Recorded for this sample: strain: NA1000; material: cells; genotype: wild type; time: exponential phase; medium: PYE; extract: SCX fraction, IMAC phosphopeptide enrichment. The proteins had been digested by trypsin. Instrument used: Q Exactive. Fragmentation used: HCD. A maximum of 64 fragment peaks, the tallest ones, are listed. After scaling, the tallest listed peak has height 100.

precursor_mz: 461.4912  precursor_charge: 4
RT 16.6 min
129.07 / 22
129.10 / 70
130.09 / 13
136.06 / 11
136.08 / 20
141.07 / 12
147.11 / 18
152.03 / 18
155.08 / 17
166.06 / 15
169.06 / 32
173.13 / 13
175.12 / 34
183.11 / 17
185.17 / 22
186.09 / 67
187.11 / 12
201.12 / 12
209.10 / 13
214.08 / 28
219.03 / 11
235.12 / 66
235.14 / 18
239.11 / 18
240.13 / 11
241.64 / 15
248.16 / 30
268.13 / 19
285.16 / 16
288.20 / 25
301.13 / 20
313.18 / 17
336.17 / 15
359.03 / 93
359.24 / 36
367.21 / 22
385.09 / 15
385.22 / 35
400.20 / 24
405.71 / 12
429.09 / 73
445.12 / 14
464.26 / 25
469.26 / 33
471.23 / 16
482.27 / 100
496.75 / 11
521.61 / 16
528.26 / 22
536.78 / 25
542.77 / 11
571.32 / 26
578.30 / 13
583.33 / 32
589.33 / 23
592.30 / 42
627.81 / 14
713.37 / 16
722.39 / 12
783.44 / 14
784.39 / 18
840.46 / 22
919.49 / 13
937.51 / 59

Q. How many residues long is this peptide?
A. The peptide has 16 residues.

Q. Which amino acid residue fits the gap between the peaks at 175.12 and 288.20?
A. Between the peaks lies a gap of 113.08, matching leucine or isoleucine (L/I), for which the residue mass is 113.08.

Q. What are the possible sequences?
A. {"VYHALGREEQAETALR": "99%"}

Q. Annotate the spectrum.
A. b10++ 592.30, y3 359.24, y1 175.12, y5-H2O 571.32, y2 288.20, b3 400.20, y5 589.33, b9++ 528.26, imm Y 136.08, a2 235.14, b4 471.23, y13-H2O++ 713.37, b11++ 627.81, y13++ 722.39

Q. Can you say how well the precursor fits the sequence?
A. Since the calculated m/z is 461.4919, the error works out to -1.5 ppm.

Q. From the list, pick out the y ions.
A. y1, y2, y3, y5 and y13.